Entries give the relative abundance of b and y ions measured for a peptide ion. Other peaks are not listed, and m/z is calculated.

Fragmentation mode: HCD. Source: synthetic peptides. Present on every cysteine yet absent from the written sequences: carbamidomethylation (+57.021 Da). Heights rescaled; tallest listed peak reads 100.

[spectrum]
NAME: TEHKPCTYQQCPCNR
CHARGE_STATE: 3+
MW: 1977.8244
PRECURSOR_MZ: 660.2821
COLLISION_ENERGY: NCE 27
m/z|相対強度|帰属
175.1190|5|y1
231.0975|16|b2
273.6263|11|y4²⁺
289.1619|4|y2
353.6416|15|y5²⁺
368.1565|17|b3
427.6949|4|b7²⁺
481.7002|5|y7²⁺
496.2514|13|b4
509.2266|29|b8²⁺
546.2453|100|y4
563.2319|9|y8²⁺
573.2559|40|b9²⁺
637.2852|34|b10²⁺
706.2759|69|y5
717.3005|40|b11²⁺
742.2974|20|y11²⁺
806.3448|28|y12²⁺
834.3345|73|y6
874.8743|50|y13²⁺
962.3931|28|y7
1017.4459|7|b8
1145.5044|6|b9
1483.5875|4|y11

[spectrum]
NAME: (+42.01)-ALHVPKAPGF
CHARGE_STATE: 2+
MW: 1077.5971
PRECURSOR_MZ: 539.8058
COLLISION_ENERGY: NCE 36
m/z|相対強度|帰属
166.0863|5|y1
223.1077|5|y2
227.1390|1|b2
320.1605|73|y3
364.1979|100|b3
380.2292|1|b7²⁺
391.1976|21|y4
426.7400|11|y8²⁺
428.7556|2|b8²⁺
457.2664|1|b9²⁺
463.2664|46|b4
519.2925|3|y5
616.3453|41|y6
688.4141|2|b6
715.4138|12|y7
759.4512|5|b7
852.4727|3|y8
913.5254|1|b9

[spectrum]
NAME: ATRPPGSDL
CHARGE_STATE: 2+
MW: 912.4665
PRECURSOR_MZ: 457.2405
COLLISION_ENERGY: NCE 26
m/z|相対強度|帰属
132.1019|35|y1
173.0921|13|b2
247.1288|26|y2
290.6637|2|b6²⁺
329.1932|31|b3
334.1609|2|y3
391.6932|17|b8²⁺
421.7220|2|y8²⁺
426.2459|5|b4
488.2351|4|y5
580.3202|14|b6
585.2878|30|y6
667.3522|36|b7
741.3890|29|y7
782.3792|100|b8
842.4366|10|y8

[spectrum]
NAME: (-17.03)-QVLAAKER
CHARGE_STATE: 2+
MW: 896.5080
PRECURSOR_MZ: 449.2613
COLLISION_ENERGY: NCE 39
m/z|相対強度|帰属
175.1190|39|y1
211.1077|4|b2
252.1505|11|y4²⁺
287.6690|19|y5²⁺
304.1616|17|y2
324.1918|31|b3
344.2110|8|y6²⁺
395.2289|4|b4
432.2565|35|y3
503.2936|79|y4
574.3307|100|y5
687.4148|23|y6

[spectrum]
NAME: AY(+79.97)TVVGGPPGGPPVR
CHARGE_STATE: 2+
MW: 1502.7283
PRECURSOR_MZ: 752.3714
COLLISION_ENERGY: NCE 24
m/z|相対強度|帰属
175.1190|3|y1
315.0740|9|b2
416.1217|17|b3
468.2929|7|y4
495.2800|1|y11²⁺
515.1901|37|b4
525.3143|3|y5
582.3358|2|y6
595.3380|3|y13²⁺
614.2585|25|b5
671.2800|7|b6
679.3886|4|y7
728.3015|11|b7
776.4413|30|y8
833.4628|22|y9
890.4843|100|y10
979.4285|1|b10
989.5527|36|y11
1036.4500|4|b11
1088.6211|7|y12
1189.6688|5|y13
1329.6239|1|b14

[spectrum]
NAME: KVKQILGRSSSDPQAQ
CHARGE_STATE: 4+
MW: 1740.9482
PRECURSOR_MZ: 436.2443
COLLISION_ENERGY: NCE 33
m/z|相対強度|帰属
147.0764|30|y1
218.1135|11|y2
228.1707|3|b2
356.2656|2|b3
433.9175|20|b12³⁺
484.3242|1|b4
592.8591|3|b11²⁺
597.4083|2|b5
650.3726|100|b12²⁺
698.8990|7|b13²⁺
762.9283|5|b14²⁺

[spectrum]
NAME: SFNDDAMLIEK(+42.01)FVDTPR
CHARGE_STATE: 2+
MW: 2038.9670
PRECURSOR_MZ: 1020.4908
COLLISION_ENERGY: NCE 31
m/z|相対強度|帰属
175.1190|13|y1
235.1077|15|b2
272.1717|40|y2
373.2194|76|y3
464.1776|12|b4
488.2463|30|y4
579.2045|4|b5
587.3148|19|y5
650.2416|14|b6
734.3832|33|y6
781.2821|7|b7
904.4887|40|y7
1033.5312|100|y8
1146.6154|99|y9
1259.6995|79|y10
1390.7399|44|y11
1461.7770|20|y12
1576.8040|11|y13

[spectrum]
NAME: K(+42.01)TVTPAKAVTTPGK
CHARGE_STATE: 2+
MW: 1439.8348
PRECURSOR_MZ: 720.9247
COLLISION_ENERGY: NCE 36
m/z|相対強度|帰属
147.1128|14|y1
204.1343|25|y2
272.1605|48|b2
301.1870|100|y3
371.2289|20|b3
402.2347|16|y4
472.2766|4|b4
485.2900|6|y10²⁺
503.2824|11|y5
602.3508|4|y6
673.3879|6|y7
839.4985|4|b8
969.5728|37|y10
1070.6205|9|y11